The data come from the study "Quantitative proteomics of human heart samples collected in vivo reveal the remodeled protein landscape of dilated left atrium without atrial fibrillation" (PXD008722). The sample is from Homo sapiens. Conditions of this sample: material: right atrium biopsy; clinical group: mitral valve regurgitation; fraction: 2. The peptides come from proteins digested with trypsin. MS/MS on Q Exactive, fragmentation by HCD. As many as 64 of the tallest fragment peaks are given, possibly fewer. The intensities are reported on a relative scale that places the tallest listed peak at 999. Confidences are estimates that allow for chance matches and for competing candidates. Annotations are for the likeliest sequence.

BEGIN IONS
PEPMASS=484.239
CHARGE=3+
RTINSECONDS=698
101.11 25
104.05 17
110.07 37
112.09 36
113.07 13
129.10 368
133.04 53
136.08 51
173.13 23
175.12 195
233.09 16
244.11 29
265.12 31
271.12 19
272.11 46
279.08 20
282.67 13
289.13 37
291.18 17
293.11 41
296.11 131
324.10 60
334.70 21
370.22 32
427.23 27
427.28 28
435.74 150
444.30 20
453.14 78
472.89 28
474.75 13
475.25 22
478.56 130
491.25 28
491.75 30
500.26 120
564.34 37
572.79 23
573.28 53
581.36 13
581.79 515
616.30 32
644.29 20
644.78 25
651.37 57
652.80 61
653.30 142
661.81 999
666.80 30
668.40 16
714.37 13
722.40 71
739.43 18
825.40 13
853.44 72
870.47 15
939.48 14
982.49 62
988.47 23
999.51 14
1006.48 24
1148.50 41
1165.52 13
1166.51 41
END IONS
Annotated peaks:
661.81 → y10++
581.79 → y9++
175.12 → y1
435.74 → y7++
653.30 → y10-NH3++
296.11 → internal C[Carbamidomethyl]Y-CO
478.56 → p-NH3+++
500.26 → y8++
453.14 → internal C[Carbamidomethyl]YE
853.44 → y7-NH3
722.40 → y6-NH3
982.49 → y8-NH3
652.80 → y10-H2O++
324.10 → internal C[Carbamidomethyl]Y
651.37 → y5-NH3
573.28 → y9-NH3++
133.04 → immonium C(cam)
136.08 → immonium Y
272.11 → b2-NH3
293.11 → internal YE
110.07 → immonium H
289.13 → b2
564.34 → y4-NH3
112.09 → immonium R-NH3
370.22 → y6++
265.12 → internal YE-CO
491.75 → y8-NH3++
427.28 → y3-NH3
491.25 → y8-H2O++
427.23 → y7-NH3++
101.11 → a1
572.79 → y9-H2O++
334.70 → y5++
444.30 → y3
271.12 → b2-H2O
739.43 → y6
291.18 → y4++
104.05 → immonium M
668.40 → y5
870.47 → y7
999.51 → y8
282.67 → y4-NH3++
581.36 → y4
Sequence: KC[Carbamidomethyl]YEMASHLRR, probability 99%
Formula: C60H99N21O17S2; Monoisotopic mass: 1449.6969 Da; Share of listed intensity explained: 82%; Bond coverage: 9 of 10; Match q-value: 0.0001; Protein match: Profilin-1 (PFN1, P07737); Neutral mass: 1449.695 Da; Order not fixed by the main ion series: L9-R10